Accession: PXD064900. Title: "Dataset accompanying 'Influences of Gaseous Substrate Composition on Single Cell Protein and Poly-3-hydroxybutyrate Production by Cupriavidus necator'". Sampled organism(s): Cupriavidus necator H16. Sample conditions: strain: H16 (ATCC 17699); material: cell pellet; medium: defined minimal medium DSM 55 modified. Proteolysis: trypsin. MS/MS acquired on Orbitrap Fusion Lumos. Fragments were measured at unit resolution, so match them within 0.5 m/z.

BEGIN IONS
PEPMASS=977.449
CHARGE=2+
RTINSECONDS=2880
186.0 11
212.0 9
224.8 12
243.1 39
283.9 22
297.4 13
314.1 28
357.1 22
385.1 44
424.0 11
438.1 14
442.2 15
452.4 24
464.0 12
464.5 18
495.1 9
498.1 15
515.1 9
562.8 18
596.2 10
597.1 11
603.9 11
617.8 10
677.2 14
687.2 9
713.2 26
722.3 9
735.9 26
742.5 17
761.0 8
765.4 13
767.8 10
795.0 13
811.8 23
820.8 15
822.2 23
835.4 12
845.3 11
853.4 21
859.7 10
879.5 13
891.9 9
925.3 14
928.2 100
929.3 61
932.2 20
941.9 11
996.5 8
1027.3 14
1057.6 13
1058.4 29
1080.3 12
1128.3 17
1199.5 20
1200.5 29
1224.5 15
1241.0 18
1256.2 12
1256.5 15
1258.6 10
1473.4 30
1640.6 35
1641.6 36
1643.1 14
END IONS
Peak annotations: 687.2 y7; 928.2 y10; 1057.6 y11; 1128.3 y12; 1199.5 y13; 1256.5 y14; 1640.6 y18; 820.8 y18 2+; 186.0 b2; 243.1 b3; 314.1 b4; 597.1 b7; 224.8 b3-H2O; 464.0 b6-H2O; 929.3 y10 isotope; 1641.6 y18 isotope
Proposed sequence: NAGAPADTGAAEPGSGSEAAPR (0.90)
Mods: none
Molecular formula: C78H124N26O33
Calculated mass: 1952.8824 Da
Matched intensity: 36%
Bonds covered: 10 of 21
Protein match: Pseudouridine synthase (H16_A2309, Q0K9B6)
Taxon: Cupriavidus necator